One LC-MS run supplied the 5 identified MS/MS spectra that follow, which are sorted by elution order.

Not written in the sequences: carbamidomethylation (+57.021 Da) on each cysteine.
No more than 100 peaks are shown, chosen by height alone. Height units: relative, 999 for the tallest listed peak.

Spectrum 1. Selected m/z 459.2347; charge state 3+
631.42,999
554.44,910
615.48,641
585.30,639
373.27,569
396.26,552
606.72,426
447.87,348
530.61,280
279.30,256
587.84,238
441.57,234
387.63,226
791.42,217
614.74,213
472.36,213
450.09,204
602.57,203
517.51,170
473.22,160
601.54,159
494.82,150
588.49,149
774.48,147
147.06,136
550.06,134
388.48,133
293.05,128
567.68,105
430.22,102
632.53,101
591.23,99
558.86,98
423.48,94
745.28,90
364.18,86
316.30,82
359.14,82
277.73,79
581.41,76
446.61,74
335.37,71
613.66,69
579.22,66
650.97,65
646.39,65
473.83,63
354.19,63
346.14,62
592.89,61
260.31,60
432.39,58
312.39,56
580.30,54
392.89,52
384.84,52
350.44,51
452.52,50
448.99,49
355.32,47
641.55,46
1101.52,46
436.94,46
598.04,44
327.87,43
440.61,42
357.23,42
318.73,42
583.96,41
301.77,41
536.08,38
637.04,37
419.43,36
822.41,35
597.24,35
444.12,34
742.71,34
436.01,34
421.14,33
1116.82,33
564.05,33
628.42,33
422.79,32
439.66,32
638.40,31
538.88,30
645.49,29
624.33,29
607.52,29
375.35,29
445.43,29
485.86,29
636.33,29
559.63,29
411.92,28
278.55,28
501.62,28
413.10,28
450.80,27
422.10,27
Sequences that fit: {"KVEDICNEQIK": "99%"}
Interpreted peaks:
147.06  y1
260.31  y2
517.51  y4
631.42  y5
316.30  y5++
791.42  y6
396.26  y6++
624.33  y10++
357.23  b3
472.36  b4
585.30  b5
293.05  b5++
745.28  b6
373.27  b6++
430.22  b7++
494.82  b8++
558.86  b9++
615.48  b10++
364.18  b6-H2O++
550.06  b9-H2O++
606.72  b10-H2O++ or b10-NH3++
632.53  y5 13C

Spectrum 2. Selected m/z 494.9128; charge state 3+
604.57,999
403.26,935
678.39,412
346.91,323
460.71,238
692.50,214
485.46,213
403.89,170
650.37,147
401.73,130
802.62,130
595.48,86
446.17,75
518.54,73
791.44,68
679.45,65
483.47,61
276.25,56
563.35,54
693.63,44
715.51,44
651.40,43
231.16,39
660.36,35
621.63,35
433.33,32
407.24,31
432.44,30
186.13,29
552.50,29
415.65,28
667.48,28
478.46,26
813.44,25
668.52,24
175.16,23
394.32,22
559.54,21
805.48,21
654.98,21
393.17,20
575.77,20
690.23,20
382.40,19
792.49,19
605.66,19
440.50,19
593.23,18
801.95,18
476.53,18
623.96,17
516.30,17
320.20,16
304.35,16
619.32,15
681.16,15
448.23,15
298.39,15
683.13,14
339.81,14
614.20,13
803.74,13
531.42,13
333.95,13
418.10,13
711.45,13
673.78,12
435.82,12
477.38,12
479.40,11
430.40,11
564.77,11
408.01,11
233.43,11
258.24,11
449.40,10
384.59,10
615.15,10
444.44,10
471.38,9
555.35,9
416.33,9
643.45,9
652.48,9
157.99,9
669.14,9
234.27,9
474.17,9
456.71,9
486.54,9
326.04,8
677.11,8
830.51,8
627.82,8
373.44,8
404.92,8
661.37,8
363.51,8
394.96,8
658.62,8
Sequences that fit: {"FKGDDDIPYKER": "99%"}
Interpreted peaks:
175.16  y1
432.44  y3
595.48  y4
692.50  y5
346.91  y5++
805.48  y6
460.71  y7++
518.54  y8++
604.57  y10++
276.25  b2
563.35  b5
678.39  b6
791.44  b7
654.98  b11++
660.36  b6-H2O
650.37  a6
403.26  y6++ or y10+++
661.37  b6-H2O 13C
679.45  b6 13C
693.63  y5 13C
792.49  b7 13C

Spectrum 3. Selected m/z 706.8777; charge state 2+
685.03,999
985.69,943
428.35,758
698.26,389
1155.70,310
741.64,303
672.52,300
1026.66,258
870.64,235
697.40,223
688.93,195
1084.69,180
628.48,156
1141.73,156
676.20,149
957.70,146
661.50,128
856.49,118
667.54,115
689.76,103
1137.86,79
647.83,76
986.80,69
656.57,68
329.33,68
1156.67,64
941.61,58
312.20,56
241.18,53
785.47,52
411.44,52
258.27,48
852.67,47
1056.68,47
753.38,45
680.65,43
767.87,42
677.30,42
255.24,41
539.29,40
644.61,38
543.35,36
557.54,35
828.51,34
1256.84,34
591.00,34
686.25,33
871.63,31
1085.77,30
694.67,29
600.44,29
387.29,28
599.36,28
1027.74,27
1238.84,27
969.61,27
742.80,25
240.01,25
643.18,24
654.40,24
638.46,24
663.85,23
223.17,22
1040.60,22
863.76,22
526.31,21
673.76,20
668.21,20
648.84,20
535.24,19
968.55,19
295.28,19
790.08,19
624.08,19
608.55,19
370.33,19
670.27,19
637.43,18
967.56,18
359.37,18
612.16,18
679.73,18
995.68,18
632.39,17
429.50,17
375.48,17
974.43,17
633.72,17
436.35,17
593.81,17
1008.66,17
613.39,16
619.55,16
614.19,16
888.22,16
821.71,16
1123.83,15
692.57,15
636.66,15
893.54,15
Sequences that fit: {"TREGVEIAEVGPR": "99%"}
Interpreted peaks:
329.33  y3
428.35  y4
557.54  y5
628.48  y6
741.64  y7
870.64  y8
969.61  y9
1026.66  y10
1155.70  y11
656.57  y12++
258.27  b2
387.29  b3
543.35  b5
672.52  b6
785.47  b7
856.49  b8
985.69  b9
1084.69  b10
1141.73  b11
1238.84  b12
255.24  y2-NH3
312.20  y3-NH3
411.44  y4-NH3
852.67  y8-H2O
241.18  b2-NH3
526.31  b5-NH3
654.40  b6-H2O
957.70  a9
1056.68  a10
698.26  parent-H2O++
429.50  y4 13C
742.80  y7 13C
871.63  y8 13C
986.80  b9 13C
1027.74  y10 13C
1085.77  b10 13C
1156.67  y11 13C

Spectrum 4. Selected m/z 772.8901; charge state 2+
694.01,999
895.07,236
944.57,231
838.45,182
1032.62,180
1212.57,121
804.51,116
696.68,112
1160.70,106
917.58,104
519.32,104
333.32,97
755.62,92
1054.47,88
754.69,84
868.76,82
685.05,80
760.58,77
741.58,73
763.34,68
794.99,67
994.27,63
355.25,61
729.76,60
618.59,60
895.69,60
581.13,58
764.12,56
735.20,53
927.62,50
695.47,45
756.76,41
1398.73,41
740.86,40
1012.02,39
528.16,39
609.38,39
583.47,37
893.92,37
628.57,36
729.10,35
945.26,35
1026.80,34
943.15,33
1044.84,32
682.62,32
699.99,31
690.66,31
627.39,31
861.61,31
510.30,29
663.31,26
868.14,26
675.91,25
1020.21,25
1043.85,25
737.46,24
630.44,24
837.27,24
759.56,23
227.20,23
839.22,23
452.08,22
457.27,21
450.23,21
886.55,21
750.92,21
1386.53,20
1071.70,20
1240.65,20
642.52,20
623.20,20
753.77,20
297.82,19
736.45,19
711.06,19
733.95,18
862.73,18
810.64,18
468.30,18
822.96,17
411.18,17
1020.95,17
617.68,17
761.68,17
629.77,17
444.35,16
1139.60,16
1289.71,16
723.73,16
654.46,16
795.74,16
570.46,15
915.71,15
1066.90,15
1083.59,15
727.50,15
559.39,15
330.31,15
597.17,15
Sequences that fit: {"SAPEKDIWVGEWK": "99%"}
Interpreted peaks:
333.32  y2
519.32  y4
804.51  y6
917.58  y7
1032.62  y8
1160.70  y9
694.01  y11++
741.58  b7
927.62  b8
1212.57  b11
1398.73  b12
685.05  y11-H2O++

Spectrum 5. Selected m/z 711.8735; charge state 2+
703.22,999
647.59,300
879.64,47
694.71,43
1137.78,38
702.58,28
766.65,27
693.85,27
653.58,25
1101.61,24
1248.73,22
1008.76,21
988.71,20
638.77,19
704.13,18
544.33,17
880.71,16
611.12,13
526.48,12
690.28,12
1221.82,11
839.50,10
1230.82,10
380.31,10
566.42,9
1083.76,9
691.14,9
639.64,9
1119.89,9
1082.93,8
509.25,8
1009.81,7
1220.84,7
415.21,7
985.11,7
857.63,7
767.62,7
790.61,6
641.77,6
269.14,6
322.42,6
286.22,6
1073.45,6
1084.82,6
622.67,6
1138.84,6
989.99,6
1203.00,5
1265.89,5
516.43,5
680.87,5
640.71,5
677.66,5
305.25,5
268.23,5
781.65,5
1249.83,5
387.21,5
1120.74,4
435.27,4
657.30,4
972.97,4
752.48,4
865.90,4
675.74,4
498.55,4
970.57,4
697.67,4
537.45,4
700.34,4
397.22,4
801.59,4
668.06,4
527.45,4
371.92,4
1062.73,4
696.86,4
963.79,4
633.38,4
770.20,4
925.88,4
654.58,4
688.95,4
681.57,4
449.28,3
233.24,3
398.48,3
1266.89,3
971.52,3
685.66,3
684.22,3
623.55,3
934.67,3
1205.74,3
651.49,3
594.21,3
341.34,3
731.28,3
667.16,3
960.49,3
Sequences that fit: {"EREEILSMIFR": "99%"}
Interpreted peaks:
653.58  y5
766.65  y6
879.64  y7
1008.76  y8
1137.78  y9
647.59  y10++
988.71  b8
1101.61  b9
1248.73  b10
703.22  parent-H2O++
654.58  y5 13C
767.62  y6 13C
880.71  y7 13C
1009.81  y8 13C
1138.84  y9 13C
1249.83  b10 13C

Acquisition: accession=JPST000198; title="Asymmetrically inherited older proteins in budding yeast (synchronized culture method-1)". The sample was sourced from Saccharomyces cerevisiae. The study looks for older proteins that are asymmetrically kept by budding yeast mother cells during division. Cells were synchronized in G1 with alpha-factor mating pheromone, then grown through one cycle while newly made proteins were labelled with a stable isotope amino acid. Mother and daughter cells were then separated and analysed in three datasets, each split into fractions. Sample details: material: daughter cells; treatment: alpha-factor synchronization; time: one cell cycle after G1 release; fraction: fraction 5. Digestion enzyme: trypsin. The experiment used LTQ Orbitrap as its mass spectrometer. Fragment m/z values are accurate only to about 0.5.